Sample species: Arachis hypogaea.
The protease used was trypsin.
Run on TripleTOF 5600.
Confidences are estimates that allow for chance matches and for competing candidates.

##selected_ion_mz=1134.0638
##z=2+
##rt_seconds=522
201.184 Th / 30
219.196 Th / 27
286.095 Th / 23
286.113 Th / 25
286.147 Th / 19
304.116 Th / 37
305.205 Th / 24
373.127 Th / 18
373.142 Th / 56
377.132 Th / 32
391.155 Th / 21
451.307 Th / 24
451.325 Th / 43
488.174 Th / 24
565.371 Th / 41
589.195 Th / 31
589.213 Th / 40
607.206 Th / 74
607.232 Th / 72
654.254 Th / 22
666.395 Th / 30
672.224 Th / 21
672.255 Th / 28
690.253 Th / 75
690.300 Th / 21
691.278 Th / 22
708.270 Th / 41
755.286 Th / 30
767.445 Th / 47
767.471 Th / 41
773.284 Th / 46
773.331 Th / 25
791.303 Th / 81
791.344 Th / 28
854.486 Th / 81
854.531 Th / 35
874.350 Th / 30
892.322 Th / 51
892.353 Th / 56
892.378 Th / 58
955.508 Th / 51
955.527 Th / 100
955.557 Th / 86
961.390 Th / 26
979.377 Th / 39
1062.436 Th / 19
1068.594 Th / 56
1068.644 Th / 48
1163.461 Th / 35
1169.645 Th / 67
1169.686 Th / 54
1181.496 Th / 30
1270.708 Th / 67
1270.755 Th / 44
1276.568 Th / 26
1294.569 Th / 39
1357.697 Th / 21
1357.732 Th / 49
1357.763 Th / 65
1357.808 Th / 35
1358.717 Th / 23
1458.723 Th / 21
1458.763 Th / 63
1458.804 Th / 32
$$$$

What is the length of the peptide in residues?
19 residues.

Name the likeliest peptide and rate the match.
[Acetyl]-SSSSDTTTTSTTLTSTTNK[iTRAQ8plex] 0.99

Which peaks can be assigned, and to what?
- 955.527: y(6)
- 854.486: y(5)
- 791.303: b(8)-H2O
- 690.253: b(7)-H2O
- 607.232: b(6)
- 1270.708: y(9)
- 373.142: b(4)-H2O
- 892.353: b(9)-H2O
- 1169.686: y(8)
- 1357.732: y(10)
- 767.445: y(4)
- 451.325: y(1)
- 565.371: y(2)
- 708.270: b(7)
- 589.213: b(6)-H2O
- 1294.569: b(13)-H2O
- 979.377: b(10)-H2O
- 304.116: b(3)
- 377.132: internal SSSD
- 1458.804: y(11)
- 1181.496: b(12)-H2O

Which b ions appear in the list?
b3, b6 and b7.

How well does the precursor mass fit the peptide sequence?
The error is +7.2 ppm, given a calculated m/z of 1134.0556.

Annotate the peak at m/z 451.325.
The signal at m/z 451.325 corresponds to y(1), namely the last residue (K), charge 1+.